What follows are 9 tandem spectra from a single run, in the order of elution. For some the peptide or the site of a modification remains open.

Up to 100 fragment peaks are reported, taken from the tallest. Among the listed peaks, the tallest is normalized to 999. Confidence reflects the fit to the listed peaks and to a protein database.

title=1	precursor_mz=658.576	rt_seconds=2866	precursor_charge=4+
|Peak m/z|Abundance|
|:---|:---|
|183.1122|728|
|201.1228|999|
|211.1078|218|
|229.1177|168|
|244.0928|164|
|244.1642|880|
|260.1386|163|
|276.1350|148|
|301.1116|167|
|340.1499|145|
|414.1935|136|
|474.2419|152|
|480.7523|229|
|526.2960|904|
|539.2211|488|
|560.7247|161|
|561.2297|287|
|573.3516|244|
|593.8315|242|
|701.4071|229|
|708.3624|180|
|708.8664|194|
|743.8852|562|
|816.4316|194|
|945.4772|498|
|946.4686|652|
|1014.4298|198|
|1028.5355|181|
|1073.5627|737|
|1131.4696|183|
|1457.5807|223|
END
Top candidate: EVESDKSEQIANDIKEN(+0.98)QWLVR
Confidence: high
Peak assignments:
y(4)	573.35
y(5)	701.41
y(6)	816.43
y(7)	945.48
y(8)	1073.56
y(9)(2+)	593.83
y(11)(2+)	708.36
y(12)(2+)	743.89
b(2)	229.12
b(2)-H2O	211.11
b(3)-H2O	340.15
b(9)-H2O	1014.43
a(2)	201.12
internal N(+0.98)Q	244.09
internal AND	301.11
y(11)(2+)+i	708.87

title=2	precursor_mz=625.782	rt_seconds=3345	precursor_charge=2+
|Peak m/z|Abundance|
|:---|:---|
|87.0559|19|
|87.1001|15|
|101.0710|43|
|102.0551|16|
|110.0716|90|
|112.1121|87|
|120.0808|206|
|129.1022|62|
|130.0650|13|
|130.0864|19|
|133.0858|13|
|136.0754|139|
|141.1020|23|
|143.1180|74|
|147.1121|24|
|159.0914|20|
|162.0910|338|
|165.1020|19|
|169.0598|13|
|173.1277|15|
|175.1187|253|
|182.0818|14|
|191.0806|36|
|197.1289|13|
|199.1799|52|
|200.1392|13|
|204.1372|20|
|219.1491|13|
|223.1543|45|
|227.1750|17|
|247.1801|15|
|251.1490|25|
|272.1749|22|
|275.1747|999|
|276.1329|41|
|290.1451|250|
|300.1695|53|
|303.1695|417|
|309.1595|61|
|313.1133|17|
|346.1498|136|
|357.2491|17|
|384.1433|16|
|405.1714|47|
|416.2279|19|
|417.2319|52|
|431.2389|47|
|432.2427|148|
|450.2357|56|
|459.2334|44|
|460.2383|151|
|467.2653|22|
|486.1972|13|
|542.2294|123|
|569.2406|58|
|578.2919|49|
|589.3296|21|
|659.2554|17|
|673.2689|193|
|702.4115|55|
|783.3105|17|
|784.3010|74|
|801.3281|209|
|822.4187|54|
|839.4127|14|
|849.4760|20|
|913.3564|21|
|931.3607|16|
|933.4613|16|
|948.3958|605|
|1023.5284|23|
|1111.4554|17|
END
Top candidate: (+26.02)-LYFQMHDDR
Confidence: moderate
Peak assignments:
y(1)	175.12
y(2)	290.15
y(3)	405.17
y(4)	542.23
y(5)	673.27
y(6)	801.33
y(7)	948.40
y(8)	1111.46
b(2)	303.17
b(3)	450.24
b(4)	578.29
y(6)-H2O	783.31
y(6)-NH3	784.30
y(7)-NH3	931.36
a(1)	112.11
a(2)	275.17
internal FQ	276.13
immonium Q	101.07
immonium H	110.07
immonium F	120.08
immonium Y	136.08

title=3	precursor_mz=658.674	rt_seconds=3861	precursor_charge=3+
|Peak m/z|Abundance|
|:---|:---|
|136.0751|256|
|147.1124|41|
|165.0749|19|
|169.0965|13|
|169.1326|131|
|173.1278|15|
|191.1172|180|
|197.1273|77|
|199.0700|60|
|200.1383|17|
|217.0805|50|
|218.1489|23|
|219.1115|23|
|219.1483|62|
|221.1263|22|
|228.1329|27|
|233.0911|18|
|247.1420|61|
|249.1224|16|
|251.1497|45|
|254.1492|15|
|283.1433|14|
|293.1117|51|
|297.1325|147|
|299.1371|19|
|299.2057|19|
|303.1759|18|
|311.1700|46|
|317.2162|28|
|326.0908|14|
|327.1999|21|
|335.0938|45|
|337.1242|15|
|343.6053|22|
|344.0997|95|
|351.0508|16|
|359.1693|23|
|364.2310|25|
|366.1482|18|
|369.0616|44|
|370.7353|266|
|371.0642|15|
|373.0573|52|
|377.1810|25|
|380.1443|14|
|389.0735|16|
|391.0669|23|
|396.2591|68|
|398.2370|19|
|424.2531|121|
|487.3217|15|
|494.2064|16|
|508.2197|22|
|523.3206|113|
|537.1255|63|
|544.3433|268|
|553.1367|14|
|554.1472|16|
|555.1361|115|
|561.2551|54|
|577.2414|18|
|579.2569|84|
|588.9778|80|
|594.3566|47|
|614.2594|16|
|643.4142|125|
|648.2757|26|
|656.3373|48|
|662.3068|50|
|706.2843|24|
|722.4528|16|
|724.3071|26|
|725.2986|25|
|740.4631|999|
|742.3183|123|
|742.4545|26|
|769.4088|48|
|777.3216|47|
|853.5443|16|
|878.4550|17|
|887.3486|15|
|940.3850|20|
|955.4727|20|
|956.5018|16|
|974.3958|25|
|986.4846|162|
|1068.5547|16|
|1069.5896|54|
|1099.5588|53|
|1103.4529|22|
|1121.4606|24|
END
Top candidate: FTQMAYYSEIPVGGLVAK
Confidence: very high
Peak assignments:
y(1)	147.11
y(2)	218.15
y(3)	317.22
y(5)	487.32
y(6)	544.34
y(7)	643.41
y(8)	740.46
y(8)(2+)	370.74
y(9)	853.54
b(2)	249.12
b(3)	377.18
b(4)	508.22
b(5)	579.26
b(6)	742.32
b(9)	1121.46
y(2)-H2O	200.14
y(3)-H2O	299.21
b(3)-H2O	359.17
b(6)-H2O	724.31
b(6)-NH3	725.30
b(8)-H2O	974.40
b(9)-H2O	1103.45
a(2)	221.13
internal PV-CO	169.13
internal PV	197.13
internal SE-H2O	199.07
internal SE	217.08
internal GGL	228.13
internal PVG	254.15
internal PVGG	311.17
internal VGGL	327.20
internal MAY	366.15
internal YSE	380.14
internal PVGGL	424.25
internal QMAY	494.21
internal PVGGLV	523.32
immonium Y	136.08

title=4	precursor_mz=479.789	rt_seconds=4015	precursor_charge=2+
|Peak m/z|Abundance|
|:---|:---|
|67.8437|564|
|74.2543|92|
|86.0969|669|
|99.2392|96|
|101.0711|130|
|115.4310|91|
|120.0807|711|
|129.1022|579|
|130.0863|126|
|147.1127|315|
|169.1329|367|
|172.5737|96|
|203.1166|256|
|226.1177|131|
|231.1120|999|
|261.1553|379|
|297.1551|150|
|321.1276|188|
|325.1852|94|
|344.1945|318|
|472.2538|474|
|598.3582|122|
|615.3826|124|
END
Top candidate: (+26.02)-FGIQLLNK
Confidence: high
Peak assignments:
y(1)	147.11
y(2)	261.16
y(5)	615.38
b(2)	231.11
b(3)	344.19
b(4)	472.25
y(1)-H2O	129.10
y(1)-NH3	130.09
y(5)-NH3	598.36
a(2)	203.12
immonium L/I	86.10
immonium Q	101.07
immonium F	120.08

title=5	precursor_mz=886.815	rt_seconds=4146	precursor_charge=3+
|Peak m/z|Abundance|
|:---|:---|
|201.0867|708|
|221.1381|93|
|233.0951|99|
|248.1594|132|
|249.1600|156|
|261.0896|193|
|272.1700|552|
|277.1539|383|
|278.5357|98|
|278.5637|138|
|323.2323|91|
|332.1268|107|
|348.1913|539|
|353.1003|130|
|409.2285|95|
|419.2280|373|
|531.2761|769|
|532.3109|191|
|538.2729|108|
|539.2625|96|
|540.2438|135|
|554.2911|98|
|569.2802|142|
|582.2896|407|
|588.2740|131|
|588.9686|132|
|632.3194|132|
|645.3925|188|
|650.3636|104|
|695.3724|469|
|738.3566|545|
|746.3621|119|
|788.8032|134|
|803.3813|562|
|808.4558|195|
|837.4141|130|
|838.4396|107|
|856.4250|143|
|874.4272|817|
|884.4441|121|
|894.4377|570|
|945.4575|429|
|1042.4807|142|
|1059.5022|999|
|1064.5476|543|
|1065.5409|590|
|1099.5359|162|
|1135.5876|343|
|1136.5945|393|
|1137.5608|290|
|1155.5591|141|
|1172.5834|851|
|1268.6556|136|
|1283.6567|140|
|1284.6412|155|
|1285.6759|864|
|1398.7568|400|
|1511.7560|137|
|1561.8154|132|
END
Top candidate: SIFSFLLLNTAFMFVQLLYSFR with an M+1 precursor
Confidence: very low
Peak assignments:
b(3)	348.19
b(5)	582.29
b(6)	695.37
b(7)	808.46
a(5)	554.29

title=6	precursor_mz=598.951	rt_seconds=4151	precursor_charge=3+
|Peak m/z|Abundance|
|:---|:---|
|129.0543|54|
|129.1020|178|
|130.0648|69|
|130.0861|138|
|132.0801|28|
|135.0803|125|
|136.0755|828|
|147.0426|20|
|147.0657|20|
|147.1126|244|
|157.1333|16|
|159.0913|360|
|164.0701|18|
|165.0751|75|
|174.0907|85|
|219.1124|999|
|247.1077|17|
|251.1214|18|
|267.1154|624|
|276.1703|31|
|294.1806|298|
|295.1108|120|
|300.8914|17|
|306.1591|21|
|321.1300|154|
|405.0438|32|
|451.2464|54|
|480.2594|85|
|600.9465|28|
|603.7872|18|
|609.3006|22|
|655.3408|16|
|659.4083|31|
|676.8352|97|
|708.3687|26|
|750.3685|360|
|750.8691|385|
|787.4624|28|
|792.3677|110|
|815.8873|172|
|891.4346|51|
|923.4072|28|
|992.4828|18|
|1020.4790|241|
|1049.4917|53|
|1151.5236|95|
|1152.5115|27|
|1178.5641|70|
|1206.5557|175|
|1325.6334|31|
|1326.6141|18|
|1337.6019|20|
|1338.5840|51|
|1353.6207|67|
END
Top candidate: YMFFRPEDVEWFK with an M+1 precursor
Confidence: very high
Peak assignments:
y(1)	147.11
y(2)	294.18
y(3)	480.26
y(4)	609.30
y(5)	708.37
y(8)	1049.49
y(10)(2+)	676.84
y(11)(2+)	750.37
y(12)(2+)	815.89
b(2)	295.11
y(1)-H2O	129.10
y(1)-NH3	130.09
y(2)-H2O	276.17
a(2)	267.12
internal FFR	451.25
immonium Y	136.08
immonium W	159.09
y(11)(2+)+i	750.87

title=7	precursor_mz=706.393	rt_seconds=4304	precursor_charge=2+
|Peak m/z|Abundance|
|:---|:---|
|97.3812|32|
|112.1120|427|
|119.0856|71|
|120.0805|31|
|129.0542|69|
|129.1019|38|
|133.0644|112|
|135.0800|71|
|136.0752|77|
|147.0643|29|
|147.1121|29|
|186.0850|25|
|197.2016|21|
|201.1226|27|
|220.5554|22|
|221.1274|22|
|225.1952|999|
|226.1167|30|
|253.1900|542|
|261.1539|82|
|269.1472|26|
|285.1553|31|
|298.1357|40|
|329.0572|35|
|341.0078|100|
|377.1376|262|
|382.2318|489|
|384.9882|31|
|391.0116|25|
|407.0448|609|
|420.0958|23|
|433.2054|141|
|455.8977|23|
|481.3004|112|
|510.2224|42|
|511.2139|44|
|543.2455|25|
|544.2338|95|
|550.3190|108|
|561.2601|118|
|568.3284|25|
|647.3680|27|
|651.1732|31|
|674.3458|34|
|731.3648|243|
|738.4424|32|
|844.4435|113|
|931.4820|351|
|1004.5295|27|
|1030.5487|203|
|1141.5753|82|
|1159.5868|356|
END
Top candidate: (+26.02)-LLEVSLGIQGDNK
Confidence: moderate
Peak assignments:
y(1)	147.11
y(2)	261.15
y(4)	433.21
y(5)	561.26
y(6)	674.35
y(7)	731.36
y(8)	844.44
y(9)	931.48
y(10)	1030.55
y(11)	1159.59
b(2)	253.19
b(3)	382.23
b(4)	481.30
b(5)	568.33
b(7)	738.44
y(1)-H2O	129.10
y(5)-H2O	543.25
y(5)-NH3	544.23
y(11)-H2O	1141.58
b(5)-H2O	550.32
a(1)	112.11
a(2)	225.20
internal QG	186.09
internal SL	201.12

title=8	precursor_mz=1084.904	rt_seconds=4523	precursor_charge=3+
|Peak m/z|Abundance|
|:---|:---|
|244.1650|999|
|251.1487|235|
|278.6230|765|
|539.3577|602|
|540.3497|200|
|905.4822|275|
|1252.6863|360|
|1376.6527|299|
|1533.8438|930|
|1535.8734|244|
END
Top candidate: LHPLTDDIADAVDLQTPAIGDEVLAEPVVPK with an M+1 precursor
Confidence: low
Alternative assignments: LHPLTDDIADAVDLQ(+0.98)TPAIGDEVLAEPVVPK [very low]
Peak assignments (first sequence):
y(2)	244.17
y(5)	539.36
y(12)	1252.69
y(15)	1533.84
b(2)	251.15
b(8)	905.48
b(13)	1376.65

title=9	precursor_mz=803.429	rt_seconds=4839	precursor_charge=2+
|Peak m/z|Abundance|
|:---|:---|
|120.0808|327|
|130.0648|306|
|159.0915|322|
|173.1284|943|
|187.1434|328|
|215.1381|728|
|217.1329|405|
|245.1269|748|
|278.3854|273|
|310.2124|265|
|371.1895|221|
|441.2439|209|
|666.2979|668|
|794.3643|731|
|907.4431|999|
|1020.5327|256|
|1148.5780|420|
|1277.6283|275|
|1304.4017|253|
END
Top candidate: ITIEQLLQSSWMR with an M+1 precursor
Confidence: very high
Peak assignments:
y(5)	666.30
y(6)	794.36
y(7)	907.44
y(8)	1020.53
y(9)	1148.58
y(10)	1277.63
b(2)	215.14
b(3)-H2O	310.21
a(2)	187.14
internal IEQ	371.19
immonium W	159.09

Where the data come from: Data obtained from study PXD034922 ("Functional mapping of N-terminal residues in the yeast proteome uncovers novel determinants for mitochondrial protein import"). Biological source: Saccharomyces cerevisiae. The study tests whether N-terminal acetyltransferases NatA, NatB and NatC bind translating ribosomes that make specific sets of proteins, especially mitochondrial precursors for NatC. Protein A-tagged catalytic subunits (Ard1p, Nat3p, Mak3p) were immunoprecipitated by selective translating ribosome affinity purification, with an untagged strain as control. Co-purified proteins were identified by label-free LC-MS/MS in two independent experiments. Experimental condition: strain: BY4741; material: cells; genotype: ARD1-protein A tagged; treatment: bait Ard1p (NatA); extract: IgG affinity purification of translating ribosomes (sel-TRAP). Protease: trypsin. Fragmentation was carried out by HCD, with Q Exactive as the instrument.